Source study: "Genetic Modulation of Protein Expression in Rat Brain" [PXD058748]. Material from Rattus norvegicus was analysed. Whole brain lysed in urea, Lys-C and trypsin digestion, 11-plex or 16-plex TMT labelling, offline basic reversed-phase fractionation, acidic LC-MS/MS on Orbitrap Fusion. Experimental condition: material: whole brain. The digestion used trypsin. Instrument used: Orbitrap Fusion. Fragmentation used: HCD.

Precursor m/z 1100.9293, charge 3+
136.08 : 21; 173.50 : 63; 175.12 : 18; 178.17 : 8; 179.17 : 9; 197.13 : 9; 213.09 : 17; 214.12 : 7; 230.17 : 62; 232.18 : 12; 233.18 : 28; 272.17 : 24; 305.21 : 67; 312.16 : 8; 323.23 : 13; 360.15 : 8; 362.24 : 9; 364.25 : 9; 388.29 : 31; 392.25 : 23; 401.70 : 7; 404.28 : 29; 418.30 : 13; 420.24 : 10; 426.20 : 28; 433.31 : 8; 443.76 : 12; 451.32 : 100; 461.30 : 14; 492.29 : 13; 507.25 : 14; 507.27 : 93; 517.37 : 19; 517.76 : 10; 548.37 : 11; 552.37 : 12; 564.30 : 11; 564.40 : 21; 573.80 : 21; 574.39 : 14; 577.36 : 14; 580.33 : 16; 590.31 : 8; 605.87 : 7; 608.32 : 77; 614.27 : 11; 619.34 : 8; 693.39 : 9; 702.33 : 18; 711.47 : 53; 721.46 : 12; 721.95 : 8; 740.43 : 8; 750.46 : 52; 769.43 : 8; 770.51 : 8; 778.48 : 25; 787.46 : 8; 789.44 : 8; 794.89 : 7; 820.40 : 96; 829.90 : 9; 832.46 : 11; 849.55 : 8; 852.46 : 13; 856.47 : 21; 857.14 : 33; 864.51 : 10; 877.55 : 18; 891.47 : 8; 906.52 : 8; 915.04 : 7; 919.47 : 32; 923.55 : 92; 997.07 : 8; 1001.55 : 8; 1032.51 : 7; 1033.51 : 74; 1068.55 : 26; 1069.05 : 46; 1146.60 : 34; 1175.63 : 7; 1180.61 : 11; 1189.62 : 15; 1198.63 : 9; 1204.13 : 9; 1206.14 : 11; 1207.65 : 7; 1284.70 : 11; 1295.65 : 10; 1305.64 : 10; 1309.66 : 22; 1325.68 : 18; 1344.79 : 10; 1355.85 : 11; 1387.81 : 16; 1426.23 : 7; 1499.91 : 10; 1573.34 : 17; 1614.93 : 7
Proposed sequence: [TMTpro]-SDTPDVNIYYTLDGSK[TMTpro]PDFLK[TMTpro], 0.99
PTMs: a TMTpro tag on the N-terminus, a TMTpro tag on K16 and a TMTpro tag on K21 | Molecular formula: C132[13C]21H237N27[15N]6O46 | Calculated monoisotopic mass: 3299.7747 Da | Precursor error: -2.6 ppm | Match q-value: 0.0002 | From protein: Double zinc ribbon and ankyrin repeat-containing protein 1 (Dzank1, D4A039) | Organism: Rattus norvegicus
Identified fragments: y1 at 451.32, y2 at 564.40, y3 at 711.47, y5 at 923.55, y6 at 1355.85, y7 2+ at 721.95, y8 at 1499.91, y8 2+ at 750.46, y9 at 1614.93, y10 2+ at 864.51, y11 2+ at 915.04, b1 at 392.25, b2 at 507.27, b3 at 608.32, b5 at 820.40, b6 at 919.47, b7 at 1033.51, b8 at 1146.60, b9 at 1309.66, b16 2+ at 1189.62, b18 2+ at 1295.65, y1-H2O at 433.31, y5-NH3 at 906.52, b3-H2O at 590.31, b16-H2O 2+ at 1180.61, a1 at 364.25, a3 at 580.33, a6 at 891.47, internal PD at 213.09, internal VN at 214.12, internal PDV at 312.16, internal PDF at 360.15, internal PDVN at 426.20, internal GSK[TMTpro] at 577.36, immonium Y at 136.08, intact tag at 305.21
Apparently also in the isolation window: [TMTpro]-GVLFGVPGAFTPGC[Carbamidomethyl]SK[TMTpro]/2 at m/z 1101.61, with b2 at 461.30, b3 at 574.39, b4 at 721.46, b5 at 778.48, y5 at 852.46, b6 at 877.55, y10 at 1325.68